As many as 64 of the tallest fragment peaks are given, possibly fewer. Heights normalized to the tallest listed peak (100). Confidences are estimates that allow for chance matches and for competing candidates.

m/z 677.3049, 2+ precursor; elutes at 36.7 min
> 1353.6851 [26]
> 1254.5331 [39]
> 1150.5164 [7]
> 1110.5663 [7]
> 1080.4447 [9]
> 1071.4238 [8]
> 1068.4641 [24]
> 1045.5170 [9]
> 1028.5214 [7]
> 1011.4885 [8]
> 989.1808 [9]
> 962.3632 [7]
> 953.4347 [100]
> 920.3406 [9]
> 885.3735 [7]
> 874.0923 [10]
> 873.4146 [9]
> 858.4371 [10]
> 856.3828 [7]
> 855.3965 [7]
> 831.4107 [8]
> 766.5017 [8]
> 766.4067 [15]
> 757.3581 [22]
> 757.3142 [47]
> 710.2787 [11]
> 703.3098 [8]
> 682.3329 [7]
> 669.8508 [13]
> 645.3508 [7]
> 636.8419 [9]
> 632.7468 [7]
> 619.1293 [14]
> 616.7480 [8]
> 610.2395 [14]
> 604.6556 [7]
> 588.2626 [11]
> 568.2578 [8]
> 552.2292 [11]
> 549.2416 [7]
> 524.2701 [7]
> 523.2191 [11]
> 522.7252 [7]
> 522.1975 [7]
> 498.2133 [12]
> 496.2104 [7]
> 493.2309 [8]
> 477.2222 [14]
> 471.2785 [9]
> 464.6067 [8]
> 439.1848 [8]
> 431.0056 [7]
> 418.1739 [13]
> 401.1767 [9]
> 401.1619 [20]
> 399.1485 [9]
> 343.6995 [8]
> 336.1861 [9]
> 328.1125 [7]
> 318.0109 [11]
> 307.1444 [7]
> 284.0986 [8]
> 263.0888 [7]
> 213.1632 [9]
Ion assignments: 307.1444 y2, 399.1485 GEDP internal, 401.1619 b4, 477.2222 y8^2+, 498.2133 b5, 523.2191 y4, 610.2395 y5, 757.3142 y6, 856.3828 y7, 953.4347 y8, 1068.4641 y9, 1254.5331 y11
Sequence: VGEDPVFSDTC(+57.02)K
Match confidence: 99%
Mods: carbamidomethylation on C11 | Chemical formula: C57H88N14O22S | Calculated mass: 1352.5918 Da | Backbone bonds with an ion: 8 of 11 | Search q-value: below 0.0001

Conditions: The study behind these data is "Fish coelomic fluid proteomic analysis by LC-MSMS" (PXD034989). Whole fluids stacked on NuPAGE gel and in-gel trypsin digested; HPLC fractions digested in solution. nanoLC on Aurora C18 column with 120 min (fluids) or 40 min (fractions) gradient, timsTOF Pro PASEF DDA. The peptides result from digestion with trypsin. Acquired on timsTOF Pro.